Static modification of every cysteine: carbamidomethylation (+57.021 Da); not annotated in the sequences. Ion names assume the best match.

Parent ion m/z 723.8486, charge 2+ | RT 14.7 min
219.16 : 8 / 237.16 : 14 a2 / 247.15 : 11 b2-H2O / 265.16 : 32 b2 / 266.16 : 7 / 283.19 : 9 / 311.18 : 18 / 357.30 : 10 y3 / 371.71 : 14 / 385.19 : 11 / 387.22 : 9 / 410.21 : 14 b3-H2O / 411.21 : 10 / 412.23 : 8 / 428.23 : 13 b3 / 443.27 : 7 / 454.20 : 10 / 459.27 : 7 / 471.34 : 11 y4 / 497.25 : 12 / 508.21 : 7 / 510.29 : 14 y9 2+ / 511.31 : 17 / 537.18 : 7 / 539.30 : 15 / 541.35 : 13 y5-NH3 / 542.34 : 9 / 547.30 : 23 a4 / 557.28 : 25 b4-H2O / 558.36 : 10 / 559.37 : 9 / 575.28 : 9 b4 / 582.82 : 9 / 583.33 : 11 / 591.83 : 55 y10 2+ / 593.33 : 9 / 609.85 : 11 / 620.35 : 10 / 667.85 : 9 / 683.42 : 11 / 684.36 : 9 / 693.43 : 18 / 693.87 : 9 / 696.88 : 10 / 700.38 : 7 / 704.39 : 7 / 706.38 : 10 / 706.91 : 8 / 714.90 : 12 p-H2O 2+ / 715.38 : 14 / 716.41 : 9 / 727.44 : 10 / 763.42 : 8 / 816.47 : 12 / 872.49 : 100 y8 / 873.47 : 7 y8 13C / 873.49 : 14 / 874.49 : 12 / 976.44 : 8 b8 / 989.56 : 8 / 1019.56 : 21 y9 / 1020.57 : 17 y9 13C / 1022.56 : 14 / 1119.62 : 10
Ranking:
  YTYFGEQSNLPK (prob. 99%)
Chemical formula: C67H95N15O21; Calculated mass: 1445.6827 Da; Share of listed intensity explained: 47%; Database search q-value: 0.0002; Protein: 5-methyltetrahydropteroyltriglutamate--homocysteine methyltransferase (MET6, P05694); Position in protein: 235-246; Protein's organism: Saccharomyces cerevisiae; Precursor neutral mass: 1445.683 Da; Residues whose order the peaks leave open: Y1-T2, G5-S8, L10-K12

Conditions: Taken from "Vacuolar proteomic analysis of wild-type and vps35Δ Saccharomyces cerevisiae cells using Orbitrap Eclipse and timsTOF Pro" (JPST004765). In terms of species, the sample is from Saccharomyces cerevisiae. Sample details: strain: BY4741; material: isolated vacuoles; genotype: wild type; time: stationary phase. Digestion protease: trypsin. The fragment scans are low resolution (about ±0.5 m/z).